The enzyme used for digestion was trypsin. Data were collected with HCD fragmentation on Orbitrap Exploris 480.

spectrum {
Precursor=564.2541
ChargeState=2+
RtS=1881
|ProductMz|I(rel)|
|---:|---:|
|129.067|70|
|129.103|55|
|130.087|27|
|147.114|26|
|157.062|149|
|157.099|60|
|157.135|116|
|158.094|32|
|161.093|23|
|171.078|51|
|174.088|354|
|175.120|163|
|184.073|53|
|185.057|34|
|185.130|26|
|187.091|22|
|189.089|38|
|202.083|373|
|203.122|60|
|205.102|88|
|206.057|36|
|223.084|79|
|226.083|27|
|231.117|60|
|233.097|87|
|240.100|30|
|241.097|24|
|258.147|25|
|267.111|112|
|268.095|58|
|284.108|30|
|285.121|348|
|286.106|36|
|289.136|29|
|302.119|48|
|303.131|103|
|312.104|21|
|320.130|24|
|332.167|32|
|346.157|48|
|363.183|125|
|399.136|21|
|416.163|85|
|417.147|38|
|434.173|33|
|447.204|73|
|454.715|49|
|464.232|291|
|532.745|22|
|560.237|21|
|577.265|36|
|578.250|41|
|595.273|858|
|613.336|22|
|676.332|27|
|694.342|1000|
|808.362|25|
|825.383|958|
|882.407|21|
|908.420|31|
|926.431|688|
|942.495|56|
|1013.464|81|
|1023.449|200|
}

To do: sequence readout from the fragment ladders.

From precursor m/z 564.2541 and charge 2+, the neutral mass comes to 1126.494 Da.

y series | from C-terminus | start H2O + H+ (19.018):
y1 175.120: +156.102 = R
y3 363.183: +188.063 = tentatively G + M, or S + T, order unknown
y4 464.232: +101.049 = T
y5 595.273: +131.041 = M
y6 694.342: +99.069 = V
y7 825.383: +131.041 = M
y8 926.431: +101.048 = T
y9 1013.464: +87.033 = S
MH+ minus the last y ion: 114.04 = N

The b series is read from the N-terminus and starts from a proton (1.007):
b2 202.083: +201.076 = tentatively N + S, order unknown
b3 303.131: +101.048 = T
b4 434.173: +131.042 = M

Reading, N- to C-terminus: NSTMVMT(188.063 Da)R (unresolved stretches are given as masses).

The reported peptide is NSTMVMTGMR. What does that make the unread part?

The gap of 188.063 is GM, calculated 188.062.
Its calculated mass is 1126.493 Da, and the precursor gives 1126.494.

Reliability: 99%
Annotation: y1-NH3 at 158.094, int ST-CO at 161.093, int ST-H2O at 171.078, a2 at 174.088, y1 at 175.120, b2-H2O at 184.073, b2-NH3 at 185.057, int ST at 189.089, b2 at 202.083, int MV-CO at 203.122, int TM-CO at 205.102, int MV at 231.117, int TM at 233.097, b3-H2O at 285.121, b3-NH3 at 286.106, y2-NH3 at 289.136, int STM-H2O at 302.119, b3 at 303.131, int STM at 320.130, int TMV at 332.167, y3-NH3 at 346.157, y3 at 363.183, b4-H2O at 416.163, b4-NH3 at 417.147, b4 at 434.173, y4-NH3 at 447.204, y8-H2O++ at 454.715, y4 at 464.232, y5-H2O at 577.265, y5-NH3 at 578.250, y5 at 595.273, y6-H2O at 676.332, y6 at 694.342, y7-NH3 at 808.362, y7 at 825.383, y8-H2O at 908.420, y8 at 926.431, y9 at 1013.464